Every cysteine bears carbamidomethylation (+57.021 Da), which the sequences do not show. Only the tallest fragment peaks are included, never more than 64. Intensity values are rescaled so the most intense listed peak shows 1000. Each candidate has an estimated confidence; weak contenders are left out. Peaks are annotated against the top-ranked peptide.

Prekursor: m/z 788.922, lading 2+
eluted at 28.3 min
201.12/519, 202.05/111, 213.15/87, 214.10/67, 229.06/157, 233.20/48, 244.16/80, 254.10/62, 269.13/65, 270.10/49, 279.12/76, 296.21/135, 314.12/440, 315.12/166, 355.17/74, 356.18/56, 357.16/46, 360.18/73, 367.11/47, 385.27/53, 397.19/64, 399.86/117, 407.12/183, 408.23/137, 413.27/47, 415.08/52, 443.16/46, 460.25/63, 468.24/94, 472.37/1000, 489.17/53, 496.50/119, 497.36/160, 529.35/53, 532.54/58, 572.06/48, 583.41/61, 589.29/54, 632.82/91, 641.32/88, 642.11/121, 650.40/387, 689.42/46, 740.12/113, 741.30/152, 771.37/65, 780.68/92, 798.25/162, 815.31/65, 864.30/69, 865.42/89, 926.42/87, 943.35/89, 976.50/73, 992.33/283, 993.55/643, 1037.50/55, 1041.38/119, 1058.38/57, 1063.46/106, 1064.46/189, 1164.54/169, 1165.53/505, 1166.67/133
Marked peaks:
- 201.12: b2
- 296.21: b3-H2O
- 314.12: b3
- 360.18: y3
- 385.27: a4
- 413.27: b4
- 489.17: y4
- 632.82: y11²⁺
- 992.33: y8
- 1063.46: y9
- 1164.54: y10
Best hit: TVLVTAPYNEEGRK 99%
PTMs: none
Calculated mass: 1575.8257 Da
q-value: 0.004
Taxon: Bacillus subtilis
Measured neutral mass: 1575.829 Da
Residues the ladder does not order: T1-V2, P7-E10, G12-K14

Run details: Material from Bacillus subtilis subsp. subtilis NCIB 3610 = ATCC 6051 = DSM 10 was analysed. The digestion used trypsin. The method of fragmentation was HCD. Fragment m/z values are accurate only to about 0.5.